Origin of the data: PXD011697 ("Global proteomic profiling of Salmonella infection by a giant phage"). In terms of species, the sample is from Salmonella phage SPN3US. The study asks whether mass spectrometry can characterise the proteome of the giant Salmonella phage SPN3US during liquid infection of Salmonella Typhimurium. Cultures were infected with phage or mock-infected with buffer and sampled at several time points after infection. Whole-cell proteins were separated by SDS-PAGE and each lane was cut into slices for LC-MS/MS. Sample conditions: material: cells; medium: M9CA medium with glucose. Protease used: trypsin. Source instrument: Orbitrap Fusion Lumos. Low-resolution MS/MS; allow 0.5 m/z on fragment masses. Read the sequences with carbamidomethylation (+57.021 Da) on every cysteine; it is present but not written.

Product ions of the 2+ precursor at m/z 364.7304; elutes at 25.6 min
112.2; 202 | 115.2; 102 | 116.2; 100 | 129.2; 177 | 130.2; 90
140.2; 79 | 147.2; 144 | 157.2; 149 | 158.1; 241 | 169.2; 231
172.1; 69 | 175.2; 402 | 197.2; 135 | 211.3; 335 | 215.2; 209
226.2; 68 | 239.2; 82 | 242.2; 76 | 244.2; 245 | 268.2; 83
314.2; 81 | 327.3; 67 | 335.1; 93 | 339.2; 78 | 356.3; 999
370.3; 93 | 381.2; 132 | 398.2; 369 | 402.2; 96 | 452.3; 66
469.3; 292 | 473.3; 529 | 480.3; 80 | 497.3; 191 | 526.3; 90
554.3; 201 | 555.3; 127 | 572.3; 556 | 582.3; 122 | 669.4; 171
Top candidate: RVAAVGR, 99%
Formula: C30H57N13O8
Calculated monoisotopic mass: 727.4453 Da
Order taken from the database: none
Interpreted peaks:
112.2; 202 "?" | 115.2; 102 "?" | 116.2; 100 "?" | 129.2; 177 "a1" | 130.2; 90 "?"
140.2; 79 "?" | 147.2; 144 "?" | 157.2; 149 "?" | 158.1; 241 "y1-NH3" | 169.2; 231 "?"
172.1; 69 "?" | 175.2; 402 "y1" | 197.2; 135 "?" | 211.3; 335 "?" | 215.2; 209 "?"
226.2; 68 "?" | 239.2; 82 "?" | 242.2; 76 "?" | 244.2; 245 "?" | 268.2; 83 "?"
314.2; 81 "?" | 327.3; 67 "b3" | 335.1; 93 "?" | 339.2; 78 "?" | 356.3; 999 "?"
370.3; 93 "a4" | 381.2; 132 "b4-NH3" | 398.2; 369 "b4" | 402.2; 96 "y4" | 452.3; 66 "?"
469.3; 292 "a5" | 473.3; 529 "y5" | 480.3; 80 "b5-NH3" | 497.3; 191 "b5" | 526.3; 90 "a6"
554.3; 201 "b6" | 555.3; 127 "?" | 572.3; 556 "y6" | 582.3; 122 "?" | 669.4; 171 "?"